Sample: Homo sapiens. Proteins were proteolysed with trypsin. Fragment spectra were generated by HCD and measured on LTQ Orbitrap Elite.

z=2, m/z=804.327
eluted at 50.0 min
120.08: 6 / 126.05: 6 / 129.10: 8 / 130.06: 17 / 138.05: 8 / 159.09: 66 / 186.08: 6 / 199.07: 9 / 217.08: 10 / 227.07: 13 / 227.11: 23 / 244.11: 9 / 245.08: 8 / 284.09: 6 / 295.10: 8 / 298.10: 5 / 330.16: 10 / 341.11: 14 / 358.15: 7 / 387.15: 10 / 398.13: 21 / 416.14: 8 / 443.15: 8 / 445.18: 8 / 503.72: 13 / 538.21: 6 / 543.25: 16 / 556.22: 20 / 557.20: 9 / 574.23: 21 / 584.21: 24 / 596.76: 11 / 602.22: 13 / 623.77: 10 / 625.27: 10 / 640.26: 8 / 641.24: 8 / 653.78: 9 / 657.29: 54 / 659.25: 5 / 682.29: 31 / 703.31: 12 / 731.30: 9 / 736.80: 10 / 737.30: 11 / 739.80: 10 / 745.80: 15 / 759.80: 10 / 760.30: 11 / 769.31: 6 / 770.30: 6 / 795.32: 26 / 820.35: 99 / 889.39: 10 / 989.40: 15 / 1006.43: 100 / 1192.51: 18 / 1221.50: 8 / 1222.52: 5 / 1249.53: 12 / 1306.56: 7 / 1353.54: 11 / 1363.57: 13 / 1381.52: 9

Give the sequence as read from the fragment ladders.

Precursor (2+) at m/z 804.327: neutral mass 1606.639 Da.

Here is the y series, read from the C-terminus and starting from water plus a proton (19.018):
y2 227.11: +208.09 = a gap that fits A + H (order open)
y3 387.15: +160.04 = C(+57.02)
y4 543.25: +156.10 = R
y5 657.29: +114.04 = N
y6 820.35: +163.06 = Y
y7 1006.43: +186.08 = W
y8 1192.51: +186.08 = W
y9 1249.53: +57.02 = G
y10 1306.56: +57.03 = G
y11 1363.57: +57.01 = G
Step from the last y ion to MH+: 244.08 = a gap that fits D + E, or M(+15.99) + P (order open)

b series read N-terminus first; origin at a proton (1.007):
b2 245.08: +244.07 = a gap that fits D + E, or M(+15.99) + P (order open)
b 416.14: +171.06 = a gap that fits G + N (order open)
b 602.22: +186.08 = W
b 1221.50: +619.28 = a stretch that the mass alone does not identify
From the final b ion to the whole peptide (MH+ minus water): 368.14 = a stretch that the mass alone does not identify

Combined: [244.07]GGGWWYNRC[Carbamidomethyl][208.09]. These steps give only the mass of each gap.

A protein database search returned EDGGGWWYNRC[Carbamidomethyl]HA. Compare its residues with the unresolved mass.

Gap 244.07 -> ED (244.070)
Gap 208.09 -> HA (208.096)
The peptide's calculated mass is 1606.637 Da.

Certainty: 0.99
Fragment annotation: 227.11 (y2); 387.15 (y3); 543.25 (y4); 657.29 (y5); 820.35 (y6); 1006.43 (y7); 503.72 (y7^2+); 1192.51 (y8); 596.76 (y8^2+); 1249.53 (y9); 625.27 (y9^2+); 1306.56 (y10); 653.78 (y10^2+); 1363.57 (y11); 682.29 (y11^2+); 739.80 (y12^2+); 245.08 (b2); 416.14 (b5); 602.22 (b6); 1221.50 (b10); 759.80 (b12^2+); 640.26 (y5-17); 989.40 (y7-17); 227.07 (b2-18); 284.09 (b3-18); 341.11 (b4-18); 398.13 (b5-18); 584.21 (b6-18); 217.08 (a2); 574.23 (a6); 795.32 (prec-18^2+); 244.11 (GW internal); 298.10 (C[Carbamidomethyl]H internal); 358.15 (GGGW internal); 159.09 (imm. W); 760.30 (b12^2+ isotope)